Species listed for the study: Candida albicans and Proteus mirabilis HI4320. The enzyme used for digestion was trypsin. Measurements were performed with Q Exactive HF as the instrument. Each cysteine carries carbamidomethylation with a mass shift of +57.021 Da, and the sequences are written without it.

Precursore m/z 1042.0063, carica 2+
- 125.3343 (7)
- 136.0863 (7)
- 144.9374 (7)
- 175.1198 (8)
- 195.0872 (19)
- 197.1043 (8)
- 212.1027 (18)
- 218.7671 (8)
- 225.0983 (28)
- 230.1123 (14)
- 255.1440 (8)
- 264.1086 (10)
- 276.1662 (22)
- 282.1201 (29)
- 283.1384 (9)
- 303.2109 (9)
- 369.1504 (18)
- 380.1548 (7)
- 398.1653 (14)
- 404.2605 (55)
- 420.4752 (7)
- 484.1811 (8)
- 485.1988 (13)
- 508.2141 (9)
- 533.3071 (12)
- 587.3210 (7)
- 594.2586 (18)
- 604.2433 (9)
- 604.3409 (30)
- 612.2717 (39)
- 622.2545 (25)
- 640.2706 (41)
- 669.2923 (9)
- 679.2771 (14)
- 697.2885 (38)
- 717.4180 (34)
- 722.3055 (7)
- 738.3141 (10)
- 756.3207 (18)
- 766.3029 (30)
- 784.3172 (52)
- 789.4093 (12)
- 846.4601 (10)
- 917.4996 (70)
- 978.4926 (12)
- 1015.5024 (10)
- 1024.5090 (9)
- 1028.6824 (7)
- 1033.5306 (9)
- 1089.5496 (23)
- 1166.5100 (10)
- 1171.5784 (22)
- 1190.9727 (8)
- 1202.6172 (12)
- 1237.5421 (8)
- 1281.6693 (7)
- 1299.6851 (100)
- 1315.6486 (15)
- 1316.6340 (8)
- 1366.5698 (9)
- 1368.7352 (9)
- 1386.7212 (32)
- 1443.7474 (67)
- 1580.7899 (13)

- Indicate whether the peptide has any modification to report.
  None to report.

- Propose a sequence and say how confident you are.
  AGTADSHGSPLGDAEIAETRK
How sure: 0.99
Alternative assignments: n/a

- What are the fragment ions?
  1299.6851	y12
917.4996	y8
1443.7474	y14
404.2605	y3
784.3172	b9
640.2706	b7
612.2717	a7
697.2885	b8
717.4180	y6
1386.7212	y13
604.3409	y5
766.3029	b9-H2O
282.1201	int(SHG)
225.0983	int(SH)
622.2545	b7-H2O
1089.5496	y10
195.0872	int(HG)
756.3207	a9
212.1027	b3-H2O
369.1504	int(SHGS)
230.1123	b3
398.1653	b5-H2O
679.2771	b8-H2O
1580.7899	y15
485.1988	b6-H2O
533.3071	y4
1202.6172	y11
1015.5024	y9-NH3
1166.5100	b13
264.1086	int(SHG-H2O)
846.4601	y7
669.2923	a8
303.2109	y2
1366.5698	b15
283.1384	b4-H2O
1368.7352	y13-H2O
197.1043	int(SH-CO)
1237.5421	b14
1281.6693	y12-H2O
587.3210	y5-NH3